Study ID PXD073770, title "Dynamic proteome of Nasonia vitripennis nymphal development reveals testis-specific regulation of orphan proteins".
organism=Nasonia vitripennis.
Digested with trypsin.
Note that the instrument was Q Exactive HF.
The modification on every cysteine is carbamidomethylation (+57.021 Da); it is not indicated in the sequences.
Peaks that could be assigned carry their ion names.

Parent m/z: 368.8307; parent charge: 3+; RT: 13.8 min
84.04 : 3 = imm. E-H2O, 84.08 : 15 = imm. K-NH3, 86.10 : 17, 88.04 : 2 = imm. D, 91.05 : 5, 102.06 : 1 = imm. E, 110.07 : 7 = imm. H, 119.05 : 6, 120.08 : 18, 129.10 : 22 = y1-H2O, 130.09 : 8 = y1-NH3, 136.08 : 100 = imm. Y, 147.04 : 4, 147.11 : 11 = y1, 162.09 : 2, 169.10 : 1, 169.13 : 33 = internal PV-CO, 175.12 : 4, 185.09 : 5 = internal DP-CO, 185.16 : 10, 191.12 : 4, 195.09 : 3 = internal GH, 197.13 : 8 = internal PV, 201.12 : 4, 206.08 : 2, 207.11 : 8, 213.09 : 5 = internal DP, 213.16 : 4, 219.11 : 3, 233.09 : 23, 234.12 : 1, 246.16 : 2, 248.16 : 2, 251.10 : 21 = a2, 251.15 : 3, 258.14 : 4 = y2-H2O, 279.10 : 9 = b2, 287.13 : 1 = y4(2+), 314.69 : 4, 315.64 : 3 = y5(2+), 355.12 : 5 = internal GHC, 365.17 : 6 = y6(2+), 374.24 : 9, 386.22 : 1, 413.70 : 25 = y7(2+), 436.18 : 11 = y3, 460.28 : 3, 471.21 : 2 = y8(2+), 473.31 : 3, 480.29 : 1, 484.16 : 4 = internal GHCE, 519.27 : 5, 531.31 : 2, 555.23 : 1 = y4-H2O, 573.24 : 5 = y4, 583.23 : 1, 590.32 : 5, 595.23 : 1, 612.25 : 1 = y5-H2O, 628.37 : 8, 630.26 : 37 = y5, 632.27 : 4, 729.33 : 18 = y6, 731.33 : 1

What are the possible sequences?
YDPVGHCEK - 99%

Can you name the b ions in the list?
b2.

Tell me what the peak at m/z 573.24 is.
You are looking at y4 at m/z 573.24, which corresponds to the last 4 residues (HCEK), charge 1+.

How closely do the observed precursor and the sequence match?
The expected m/z is 368.8308, making the error -0.3 ppm.

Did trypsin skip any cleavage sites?
No, none.